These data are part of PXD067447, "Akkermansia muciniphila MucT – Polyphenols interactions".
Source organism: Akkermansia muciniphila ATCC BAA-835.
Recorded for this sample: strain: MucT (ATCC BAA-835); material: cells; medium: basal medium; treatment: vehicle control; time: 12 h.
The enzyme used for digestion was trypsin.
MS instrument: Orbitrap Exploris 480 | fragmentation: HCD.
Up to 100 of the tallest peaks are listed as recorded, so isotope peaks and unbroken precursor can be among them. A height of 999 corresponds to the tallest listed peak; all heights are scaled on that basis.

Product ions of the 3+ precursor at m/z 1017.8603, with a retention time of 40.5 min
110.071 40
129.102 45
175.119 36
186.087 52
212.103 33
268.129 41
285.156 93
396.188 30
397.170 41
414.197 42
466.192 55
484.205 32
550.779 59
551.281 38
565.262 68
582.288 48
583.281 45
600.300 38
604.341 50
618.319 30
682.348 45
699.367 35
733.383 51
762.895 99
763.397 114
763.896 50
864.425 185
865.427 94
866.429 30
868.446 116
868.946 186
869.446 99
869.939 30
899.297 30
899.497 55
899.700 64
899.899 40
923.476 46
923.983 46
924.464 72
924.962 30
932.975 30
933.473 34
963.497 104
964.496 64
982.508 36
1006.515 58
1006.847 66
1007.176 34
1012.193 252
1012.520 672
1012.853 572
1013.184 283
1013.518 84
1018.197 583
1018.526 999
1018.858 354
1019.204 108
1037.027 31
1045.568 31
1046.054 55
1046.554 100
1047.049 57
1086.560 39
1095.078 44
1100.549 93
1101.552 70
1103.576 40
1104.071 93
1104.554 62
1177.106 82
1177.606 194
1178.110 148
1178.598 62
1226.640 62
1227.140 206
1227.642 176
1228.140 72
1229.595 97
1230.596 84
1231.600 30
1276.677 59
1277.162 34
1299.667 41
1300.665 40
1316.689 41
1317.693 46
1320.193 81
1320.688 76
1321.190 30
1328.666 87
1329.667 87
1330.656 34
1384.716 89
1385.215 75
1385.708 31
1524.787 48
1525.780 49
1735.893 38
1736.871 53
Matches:
- QGVESVVFDKVQPNPVVEHVMEASSLAR | 0.99
PTMs: none
Elemental formula: C133H215N37O43S
Monoisotopic mass: 3050.5495 Da
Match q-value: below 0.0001
Measured neutral mass: 3050.559 Da
Residues the ladder does not order: Q1-G2, S5-V6, K10-Q12, P13-N14, P15-V16, A23-A27
Annotated peaks:
  175.119 y1 +R
  604.341 y6
  733.383 y7 +E
  864.425 y8 +M
  963.497 y9 +V
  1100.549 y10 +H
  550.779 y10^2
  1229.595 y11 +E
  1328.666 y12 +V
  1524.787 y14 +PV
  762.895 y14^2
  1735.893 y16 +PN
  868.446 y16^2
  1046.054 y19^2 +KVQ
  1103.576 y20^2 +D
  1177.106 y21^2 +F
  1226.640 y22^2 +V
  186.087 b2 +QG
  285.156 b3 +V
  414.197 b4 +E
  600.300 b6 +SV
  699.367 b7 +V
  1316.689 b12
  923.476 y17-H2O^2
  268.129 b3-NH3
  396.188 b4-H2O
  397.170 b4-NH3
  484.205 b5-NH3
  582.288 b6-H2O
  583.281 b6-NH3
  682.348 b7-NH3
  1299.667 b12-NH3
  1012.193 precursor-NH3^3
  212.103 int PN
  110.071 imm(H)
  551.281 y10^2 13C
  763.397 y14^2 13C
  763.896 y14^2 13C2
  865.427 y8 13C
  866.429 y8 13C2
  868.946 y16^2 13C
  869.446 y16^2 13C2
  923.983 y17-H2O^2 13C
  964.496 y9 13C
  1012.520 precursor-NH3^3 13C
  1012.853 precursor-NH3^3 13C2
  1013.184 precursor-NH3^3 13C3
  1046.554 y19^2 13C
  1047.049 y19^2 13C2
  1101.552 y10 13C
  1104.071 y20^2 13C
  1177.606 y21^2 13C
  1178.110 y21^2 13C2
  1230.596 y11 13C
  1231.600 y11 13C2
  1300.665 b12-NH3 13C
  1317.693 b12 13C
  1329.667 y12 13C
  1525.780 y14 13C